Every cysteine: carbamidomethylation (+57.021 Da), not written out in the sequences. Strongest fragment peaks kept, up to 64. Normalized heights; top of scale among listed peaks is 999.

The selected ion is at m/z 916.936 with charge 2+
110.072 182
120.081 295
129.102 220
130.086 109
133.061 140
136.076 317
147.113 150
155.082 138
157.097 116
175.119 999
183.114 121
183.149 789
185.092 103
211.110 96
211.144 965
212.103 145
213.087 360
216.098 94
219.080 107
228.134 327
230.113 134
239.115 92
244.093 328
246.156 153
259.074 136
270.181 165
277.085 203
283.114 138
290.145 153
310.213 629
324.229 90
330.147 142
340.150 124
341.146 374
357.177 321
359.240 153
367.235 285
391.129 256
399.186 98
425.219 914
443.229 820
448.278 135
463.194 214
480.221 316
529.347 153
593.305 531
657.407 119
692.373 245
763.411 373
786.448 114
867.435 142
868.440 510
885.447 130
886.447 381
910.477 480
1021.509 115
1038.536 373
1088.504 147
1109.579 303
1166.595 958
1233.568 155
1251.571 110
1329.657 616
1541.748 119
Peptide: INEM(+15.99)YGAQFAVLW(+3.99)DR
Estimated confidence: very likely, 90%
Alternatives: n/a
Modified residues: oxidation on M4 and oxidation to kynurenine on W13
Intensity explained: 41%
Bonds covered: 13 of 14
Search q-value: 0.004
Observed mass: 1831.857 Da
Order not shown by the fragments: I1-N2
Peak identities: y1 = 175.12, y2 = 290.15, y3 = 480.22, y4 = 593.31, y5 = 692.37, y6 = 763.41, y7 = 910.48, y8 = 1038.54, y9 = 1109.58, y10 = 1166.60, y11 = 1329.66, b2 = 228.13, b3 = 357.18, y3-NH3 = 463.19, y8-NH3 = 1021.51, y13-CH4SO = 1541.75, b2-NH3 = 211.11, b3-NH3 = 340.15, internal NEM(+15.99) = 391.13, imm(F) = 120.08, imm(Y) = 136.08

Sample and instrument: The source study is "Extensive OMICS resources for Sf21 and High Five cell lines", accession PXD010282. The study covers Spodoptera frugiperda and Trichoplusia ni. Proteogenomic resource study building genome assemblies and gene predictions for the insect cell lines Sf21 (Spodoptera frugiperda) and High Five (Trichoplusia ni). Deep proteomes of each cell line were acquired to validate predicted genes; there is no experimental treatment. Experimental condition: strain: Sf21; material: cells; extract: tryptic peptides, high pH reversed-phase prefractionated; method: MaxQuant Andromeda peak list, HCD FTMS. Enzyme used for proteolysis: trypsin. These are deconvoluted peaks, so an ion of higher charge, the precursor included, can appear at its 1+ m/z.